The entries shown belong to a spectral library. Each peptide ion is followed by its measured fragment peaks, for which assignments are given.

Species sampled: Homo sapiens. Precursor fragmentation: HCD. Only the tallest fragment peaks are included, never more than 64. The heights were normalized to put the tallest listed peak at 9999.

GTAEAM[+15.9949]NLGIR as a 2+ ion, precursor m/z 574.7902
```text
- 102.055 | 1067 Imm-E
- 104.053 | 963 Imm-M
- 110.072 | 3628
- 113.071 | 1077
- 115.050 | 803
- 120.081 | 2196
- 131.081 | 2671 a2
- 133.043 | 1437
- 136.076 | 1399
- 141.066 | 3320 b2-H2O
- 159.076 | 3191 b2
- 167.082 | 1533
- 173.092 | 2610 internal TA
- 175.119 | 3640 y1
- 184.108 | 791
- 185.127 | 1688
- 187.144 | 1515
- 201.086 | 3767 internal AE
- 212.103 | 7314 b3-H2O
- 230.114 | 1195 b3
- 272.124 | 819 internal AEA
- 288.203 | 736 y2
- 331.161 | 1007
- 341.145 | 1382 b4-H2O
- 345.224 | 5707 y3
- 346.173 | 1180
- 348.191 | 1210
- 385.179 | 771
- 395.714 | 1213 y7++
- 397.008 | 795
- 412.030 | 748
- 412.183 | 965 b5-H2O
- 447.278 | 1003
- 449.752 | 908
- 458.308 | 1789 y4
- 461.283 | 1946
- 477.746 | 1835
- 495.756 | 1368 y9++
- 515.071 | 2627
- 530.095 | 1892
- 546.315 | 946
- 552.600 | 853
- 565.781 | 2435 parent-H2O++
- 572.351 | 4504 y5
- 646.352 | 1201
- 655.384 | 1937 y6-CH4SO
- 693.322 | 1468
- 700.849 | 1011
- 702.377 | 1874
- 719.387 | 4838 y6
- 726.426 | 4824 y7-CH4SO
- 734.388 | 3745
- 790.423 | 9999 y7
- 801.446 | 1565
- 855.469 | 2384 y8-CH4SO
- 856.446 | 1177
- 894.406 | 1648
- 895.425 | 958
- 898.501 | 4899
- 919.468 | 5097 y8
- 921.431 | 1579
- 926.501 | 1461 y9-CH4SO
- 965.444 | 1415
- 990.502 | 3257 y9
```
Probability: 99%